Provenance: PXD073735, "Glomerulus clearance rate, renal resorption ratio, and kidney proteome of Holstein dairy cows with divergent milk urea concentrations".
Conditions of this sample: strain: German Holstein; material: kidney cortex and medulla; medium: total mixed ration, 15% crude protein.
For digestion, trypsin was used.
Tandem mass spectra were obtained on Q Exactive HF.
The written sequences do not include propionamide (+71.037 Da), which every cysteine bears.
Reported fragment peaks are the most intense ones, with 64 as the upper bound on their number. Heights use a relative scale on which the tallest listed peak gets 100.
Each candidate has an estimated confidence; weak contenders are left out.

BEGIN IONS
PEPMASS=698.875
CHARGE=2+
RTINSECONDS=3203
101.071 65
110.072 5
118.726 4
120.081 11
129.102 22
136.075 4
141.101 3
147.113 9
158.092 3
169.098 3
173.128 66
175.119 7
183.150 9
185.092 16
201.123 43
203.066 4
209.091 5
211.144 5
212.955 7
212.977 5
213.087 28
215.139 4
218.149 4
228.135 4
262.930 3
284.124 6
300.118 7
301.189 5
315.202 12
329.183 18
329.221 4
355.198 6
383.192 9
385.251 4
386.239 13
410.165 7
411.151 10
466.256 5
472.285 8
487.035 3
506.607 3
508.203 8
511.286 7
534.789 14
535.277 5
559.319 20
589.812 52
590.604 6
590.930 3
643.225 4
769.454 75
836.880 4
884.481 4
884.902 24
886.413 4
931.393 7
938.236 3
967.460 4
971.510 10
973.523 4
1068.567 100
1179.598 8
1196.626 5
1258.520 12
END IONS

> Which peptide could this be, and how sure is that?
1. TVQPSDPLSSPLR (confidence 99%)

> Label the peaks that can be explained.
- y10, 1068.567
- y7, 769.454
- a2, 173.128
- immonium Q, 101.071
- y11-H2O++, 589.812
- b2, 201.123
- int(DP), 213.087
- y5, 559.319
- b3, 329.183
- int(PS), 185.092
- y10++, 534.789
- y9, 971.510
- int(PL-CO), 183.150
- y4, 472.285
- y11-NH3, 1179.598
- y1, 175.119
- int(PSD), 300.118
- y11, 1196.626
- int(PL), 211.144
- a3, 301.189
- y3, 385.251
- int(SD), 203.066
- y8, 884.481
- int(VQ), 228.135
- y1-NH3, 158.092

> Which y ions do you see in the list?
y1, y3, y4, y5, y7, y8, y9, y10 and y11.

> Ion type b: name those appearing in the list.
b2 and b3.